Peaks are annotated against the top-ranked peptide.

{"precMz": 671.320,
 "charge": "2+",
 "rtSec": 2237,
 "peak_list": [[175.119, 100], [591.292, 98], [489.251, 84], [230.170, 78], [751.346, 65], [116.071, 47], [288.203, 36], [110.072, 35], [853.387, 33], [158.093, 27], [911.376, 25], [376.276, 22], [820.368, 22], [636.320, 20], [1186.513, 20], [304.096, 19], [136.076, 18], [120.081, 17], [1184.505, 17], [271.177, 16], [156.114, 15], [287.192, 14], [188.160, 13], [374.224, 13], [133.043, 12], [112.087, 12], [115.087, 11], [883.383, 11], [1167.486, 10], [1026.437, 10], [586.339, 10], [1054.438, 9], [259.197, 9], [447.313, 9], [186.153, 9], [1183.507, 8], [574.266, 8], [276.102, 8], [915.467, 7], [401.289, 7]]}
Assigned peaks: 175.12 [y1], 288.20 [y2], 591.29 [y4], 853.39 [y6], 287.19 [b1], 374.22 [b2], 489.25 [b3], 636.32 [b4], 751.35 [b5], 911.38 [b6], 1054.44 [b7], 158.09 [y1-NH3], 271.18 [y2-NH3], 574.27 [y4-NH3], 259.20 [a1], 883.38 [a6], 1026.44 [a7], 276.10 [internal C(+57.02)E(+14.02)-CO], 304.10 [internal C(+57.02)E(+14.02)], 112.09 [immonium R-NH3], 120.08 [immonium F], 133.04 [immonium C(cam)], 230.17 [cleaved tag]
Peptide matches: {"(+229.16)-GSDFDC(+57.02)E(+14.02)LR": "highly likely, 90%"}
PTMs: a TMT 6/10/11-plex tag on the N-terminus, carbamidomethylation on C6 and methylation on E7; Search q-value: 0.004; From protein: Heterogeneous nuclear ribonucleoprotein K (Hnrnpk, P61979); Position in protein: 140-148; Taxon: Mus musculus; Observed mass: 1340.625 Da; Order taken from the database: none

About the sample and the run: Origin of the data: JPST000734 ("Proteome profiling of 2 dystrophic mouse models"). Taxonomy: Mus musculus. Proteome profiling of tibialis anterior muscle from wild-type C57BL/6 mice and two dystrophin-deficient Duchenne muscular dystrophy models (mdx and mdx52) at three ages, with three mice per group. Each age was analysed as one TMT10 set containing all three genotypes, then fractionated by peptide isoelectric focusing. Conditions of this sample: strain: C57BL/6 background; material: tibialis anterior muscle; health: mixed: healthy and Duchenne muscular dystrophy models; time: 80 weeks of age; multiplexed genotypes: wild type, mdx, mdx52 (3 mice each); fraction: IEF fraction 23. enzyme=trypsin. Mass spectrometer: Q Exactive. Fragmentation method: HCD.